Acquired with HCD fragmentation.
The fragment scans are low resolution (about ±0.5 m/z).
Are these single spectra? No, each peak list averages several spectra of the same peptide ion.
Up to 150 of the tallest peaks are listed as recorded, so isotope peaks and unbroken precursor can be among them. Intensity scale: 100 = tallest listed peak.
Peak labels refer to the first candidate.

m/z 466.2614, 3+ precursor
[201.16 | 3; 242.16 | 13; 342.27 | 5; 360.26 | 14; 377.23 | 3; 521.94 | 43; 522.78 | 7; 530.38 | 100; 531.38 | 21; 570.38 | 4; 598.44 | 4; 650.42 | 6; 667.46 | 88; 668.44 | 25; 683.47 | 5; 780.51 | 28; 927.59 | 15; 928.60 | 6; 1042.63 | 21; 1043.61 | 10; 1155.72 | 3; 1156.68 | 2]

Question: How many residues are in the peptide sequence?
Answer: Length: 13 residues.

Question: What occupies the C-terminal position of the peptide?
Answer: Arginine, i.e. R.

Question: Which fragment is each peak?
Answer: 242.16 = b3; 342.27 = y3-H2O; 360.26 = y3; 521.94 = y9++; 530.38 = y5; 531.38 = y5 M+1; 650.42 = y6-NH3; 667.46 = y6; 668.44 = y6 M+1; 780.51 = y7; 927.59 = y8; 928.60 = y8 M+1; 1042.63 = y9; 1043.61 = y9 M+1; 1155.72 = y10; 1156.68 = y10 M+1

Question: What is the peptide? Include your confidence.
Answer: {"AGLIDFLHGLGQR": "99%"}

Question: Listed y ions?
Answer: y3, y5, y6, y7, y8, y9 and y10.

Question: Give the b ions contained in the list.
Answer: b3.

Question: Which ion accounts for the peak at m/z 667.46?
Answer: For m/z 667.46, the assignment is y6: the last 6 residues (HGLGQR), charge 1+.

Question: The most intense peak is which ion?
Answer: The m/z 530.38 peak is y5, meaning the last 5 residues (GLGQR), charge 1+.